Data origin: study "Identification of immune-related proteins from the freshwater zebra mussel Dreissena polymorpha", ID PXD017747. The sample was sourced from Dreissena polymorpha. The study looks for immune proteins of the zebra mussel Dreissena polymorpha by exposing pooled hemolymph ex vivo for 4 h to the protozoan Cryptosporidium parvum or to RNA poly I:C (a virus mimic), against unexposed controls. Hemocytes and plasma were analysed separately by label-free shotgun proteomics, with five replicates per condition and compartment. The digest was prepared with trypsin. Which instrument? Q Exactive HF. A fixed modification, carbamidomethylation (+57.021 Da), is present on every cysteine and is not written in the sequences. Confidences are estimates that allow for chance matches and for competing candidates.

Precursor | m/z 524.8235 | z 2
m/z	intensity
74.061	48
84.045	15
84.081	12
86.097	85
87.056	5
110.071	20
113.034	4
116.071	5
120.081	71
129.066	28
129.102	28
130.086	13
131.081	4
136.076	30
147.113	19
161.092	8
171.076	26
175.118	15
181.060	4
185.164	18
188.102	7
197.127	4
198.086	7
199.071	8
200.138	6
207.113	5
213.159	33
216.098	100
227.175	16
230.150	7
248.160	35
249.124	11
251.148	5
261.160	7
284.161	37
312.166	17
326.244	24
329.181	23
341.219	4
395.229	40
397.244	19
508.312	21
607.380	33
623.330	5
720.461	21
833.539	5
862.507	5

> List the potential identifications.
TNLLVIFTK (confidence 99%)

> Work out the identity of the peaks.
74.06 = a(1), 84.08 = immonium K-NH3, 86.10 = immonium L/I, 87.06 = immonium N, 120.08 = immonium F, 129.10 = y(1)-H2O, 130.09 = y(1)-NH3, 147.11 = y(1), 185.16 = LV-CO internal, 188.10 = a(2), 198.09 = b(2)-H2O, 199.07 = b(2)-NH3, 213.16 = LV internal, 216.10 = b(2), 227.18 = LL internal, 230.15 = y(2)-H2O, 248.16 = y(2), 249.12 = FT internal, 261.16 = IF internal, 326.24 = LLV internal, 329.18 = b(3), 341.22 = NLL internal, 395.23 = y(3), 508.31 = y(4), 607.38 = y(5), 720.46 = y(6)

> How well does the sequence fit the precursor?
Since the calculated m/z is 524.8237, the error works out to -0.4 ppm.

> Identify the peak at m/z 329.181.
The peak at m/z 329.181 is assigned to b(3), which represents the first 3 residues (TNL), charge 1+.